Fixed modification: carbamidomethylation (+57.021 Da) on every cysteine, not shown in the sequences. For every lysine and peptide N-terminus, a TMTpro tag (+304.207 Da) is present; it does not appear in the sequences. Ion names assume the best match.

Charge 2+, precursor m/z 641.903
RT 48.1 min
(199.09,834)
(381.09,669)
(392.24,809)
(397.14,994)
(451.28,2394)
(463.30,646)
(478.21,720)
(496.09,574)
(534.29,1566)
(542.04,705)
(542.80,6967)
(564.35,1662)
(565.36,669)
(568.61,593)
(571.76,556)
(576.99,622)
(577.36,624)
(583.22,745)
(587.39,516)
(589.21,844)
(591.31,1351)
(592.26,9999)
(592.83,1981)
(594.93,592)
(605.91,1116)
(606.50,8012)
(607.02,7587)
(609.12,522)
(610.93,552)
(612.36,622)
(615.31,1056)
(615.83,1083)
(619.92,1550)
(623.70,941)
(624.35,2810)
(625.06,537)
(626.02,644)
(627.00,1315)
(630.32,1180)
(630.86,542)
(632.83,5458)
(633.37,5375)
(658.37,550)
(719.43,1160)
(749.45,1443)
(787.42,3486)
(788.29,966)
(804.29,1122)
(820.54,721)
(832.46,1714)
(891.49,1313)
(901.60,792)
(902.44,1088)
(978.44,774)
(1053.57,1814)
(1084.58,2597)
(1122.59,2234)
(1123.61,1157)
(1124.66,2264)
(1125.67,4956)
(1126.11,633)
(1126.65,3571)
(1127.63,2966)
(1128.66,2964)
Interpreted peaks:
392.24 b(1)+
451.28 y(1)+
463.30 b(2)+
534.29 b(3)+
564.35 y(2)+
565.36 y(2)+ 13C
591.31 b(4)+
632.83 parent-H2O++
719.43 b(5)+
749.45 y(4)+
820.54 y(5)+
832.46 b(6)+
891.49 y(6)+
What it could be:
1) SAAGQLK - 99%
Monoisotopic mass: 1281.7902 Da; Share of listed intensity explained: 18%; Cleavages seen: 6 of 6; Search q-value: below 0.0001; Protein match: Isomerase (KY5_7846c, A0A291QMZ6); Location: 329-335; Neutral mass: 1281.791 Da; Order not fixed by the main ion series: none

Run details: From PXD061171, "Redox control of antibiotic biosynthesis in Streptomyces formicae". Sample: Streptomyces formicae. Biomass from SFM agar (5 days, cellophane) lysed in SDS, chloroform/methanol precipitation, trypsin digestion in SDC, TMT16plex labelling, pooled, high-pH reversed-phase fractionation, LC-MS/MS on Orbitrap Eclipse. Recorded for this sample: material: whole-cell biomass; medium: SFM agar; time: 5 days growth. Peptides were generated by digestion with trypsin. The mass spectrometer used was Orbitrap Eclipse, with CID as the fragmentation method. Fragment m/z values are accurate only to about 0.5.